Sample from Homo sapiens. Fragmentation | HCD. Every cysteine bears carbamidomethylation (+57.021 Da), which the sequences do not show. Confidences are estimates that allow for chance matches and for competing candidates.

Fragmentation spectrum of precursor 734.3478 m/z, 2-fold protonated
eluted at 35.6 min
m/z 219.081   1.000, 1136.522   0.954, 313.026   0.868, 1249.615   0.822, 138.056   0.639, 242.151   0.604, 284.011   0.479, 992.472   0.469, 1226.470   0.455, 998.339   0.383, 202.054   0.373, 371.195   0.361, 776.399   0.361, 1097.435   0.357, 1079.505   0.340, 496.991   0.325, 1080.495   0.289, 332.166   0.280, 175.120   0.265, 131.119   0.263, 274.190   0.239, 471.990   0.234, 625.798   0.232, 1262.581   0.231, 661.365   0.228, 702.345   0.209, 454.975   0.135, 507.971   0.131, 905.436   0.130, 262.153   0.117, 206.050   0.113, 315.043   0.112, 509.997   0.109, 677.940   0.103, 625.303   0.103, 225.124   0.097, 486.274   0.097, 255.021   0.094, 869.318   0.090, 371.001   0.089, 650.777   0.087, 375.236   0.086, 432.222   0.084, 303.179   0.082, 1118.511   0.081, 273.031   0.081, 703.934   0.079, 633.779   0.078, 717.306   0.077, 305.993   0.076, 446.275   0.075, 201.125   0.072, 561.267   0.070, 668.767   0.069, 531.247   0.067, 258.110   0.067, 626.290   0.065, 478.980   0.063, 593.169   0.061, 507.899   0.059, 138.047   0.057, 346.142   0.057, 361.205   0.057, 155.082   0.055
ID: AM(ox)LGSSEDNTALSR (prob. 99%)
Elemental formula: C57H98N18O25S; Protein's organism: Homo sapiens; Residues the ladder does not order: A1-M2, N9-T10
Peak assignments: 175.120 y1+, 262.153 y2+, 375.236 y3+, 446.275 y4+, 661.365 y6+, 776.399 y7+, 905.436 y8+, 992.472 y9+, 1079.505 y10+, 1136.522 y11+, 1249.615 y12+, 625.303 y12++, 219.081 b2+, 332.166 b3+, 531.247 y10-H2O++, 1118.511 y11-H2O+, 155.082 b2-CH4SO+, 702.345 parent-CH4SO++